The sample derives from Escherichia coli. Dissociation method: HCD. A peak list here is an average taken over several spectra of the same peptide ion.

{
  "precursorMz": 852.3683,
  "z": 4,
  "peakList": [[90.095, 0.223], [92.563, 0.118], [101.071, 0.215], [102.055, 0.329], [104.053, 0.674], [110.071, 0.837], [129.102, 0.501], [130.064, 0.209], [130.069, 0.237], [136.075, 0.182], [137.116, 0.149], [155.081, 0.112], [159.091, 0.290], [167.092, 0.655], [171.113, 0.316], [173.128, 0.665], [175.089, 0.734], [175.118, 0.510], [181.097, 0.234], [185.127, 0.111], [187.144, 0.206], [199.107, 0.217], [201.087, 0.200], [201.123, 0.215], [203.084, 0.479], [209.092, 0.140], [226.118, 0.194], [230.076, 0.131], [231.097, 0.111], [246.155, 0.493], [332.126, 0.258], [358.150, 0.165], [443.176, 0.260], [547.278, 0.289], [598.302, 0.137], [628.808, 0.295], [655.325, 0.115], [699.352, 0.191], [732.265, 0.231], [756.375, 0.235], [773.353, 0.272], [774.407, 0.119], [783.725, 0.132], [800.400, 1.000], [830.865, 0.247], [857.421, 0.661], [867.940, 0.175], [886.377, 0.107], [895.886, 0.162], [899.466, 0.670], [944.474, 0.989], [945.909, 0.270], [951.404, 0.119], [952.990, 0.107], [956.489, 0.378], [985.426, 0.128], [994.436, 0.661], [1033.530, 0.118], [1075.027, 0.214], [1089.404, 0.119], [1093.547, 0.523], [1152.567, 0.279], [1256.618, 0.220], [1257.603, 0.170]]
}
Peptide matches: {"MAEENKWTDNAEPTEDSSDYH(cam)VTTSQHAR": 0.70, "MAEENKWTDNAEPTEDSSDYHVTTSQH(cam)AR": 0.30}
The fragments leave the site open.
Source protein: Translation initiation factor IF-2 (infB, P0A705)
Location: 209-237
Protein's organism: Escherichia coli
Marked peaks for the first candidate:
ion	m/z
y7	800.400
imm H	110.071
a2	175.089
imm M	104.053
y8	899.466
int(VT-CO)	173.128
y17++	994.436
y9	1093.547
y1	175.118
y2	246.155
b2	203.084
imm E	102.055
int(PT-CO)	171.113
y10++	628.808
imm W	159.091
y9++	547.278
y13++	773.353
y16++	945.909
int(PTED)	443.176
b3	332.126
y14++	830.865
int(PT-H2O)	181.097
y10	1256.618
int(PT)	199.107
int(VT)	201.123
imm Q	101.071
int(AE)	201.087
y6	699.352
imm Y	136.075
y10 isotope	1257.603
int(YH(cam))	358.150
y5	598.302
int(DN)	230.076
y17-H2O++	985.426
int(TE)	231.097
y15-H2O++	886.377